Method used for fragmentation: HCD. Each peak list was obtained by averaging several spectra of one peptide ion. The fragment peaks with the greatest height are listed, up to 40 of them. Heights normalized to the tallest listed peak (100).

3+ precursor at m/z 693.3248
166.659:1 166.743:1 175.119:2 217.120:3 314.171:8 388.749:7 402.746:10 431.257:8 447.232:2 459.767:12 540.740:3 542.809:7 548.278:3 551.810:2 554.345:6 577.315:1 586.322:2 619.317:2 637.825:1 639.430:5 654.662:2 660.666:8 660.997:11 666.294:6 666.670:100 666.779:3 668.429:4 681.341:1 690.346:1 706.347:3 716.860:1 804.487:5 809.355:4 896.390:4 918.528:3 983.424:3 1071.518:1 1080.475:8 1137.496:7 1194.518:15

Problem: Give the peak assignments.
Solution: 175.119 is y1 | 402.746 is b7^2 | 431.257 is b8^2 | 447.232 is y4 | 459.767 is b9^2 | 542.809 is b11-H2O^2 | 548.278 is y5 | 551.810 is b11^2 | 554.345 is b5 | 586.322 is b12-H2O^2 | 619.317 is y6 | 660.666 is precursor-H3PO4^3 | 660.997 is precursor-H3PO4^3 iso1 | 706.347 is y7 | 804.487 is b7 | 918.528 is b9

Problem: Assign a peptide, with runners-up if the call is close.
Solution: RVLGQLHGGPSSC(ph)SATGTNR (0.99)

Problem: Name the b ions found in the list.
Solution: b5, b7, b8, b9 and b11.

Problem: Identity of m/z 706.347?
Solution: mz=706.347; ion=y7; description=the last 7 residues (SATGTNR), charge 1+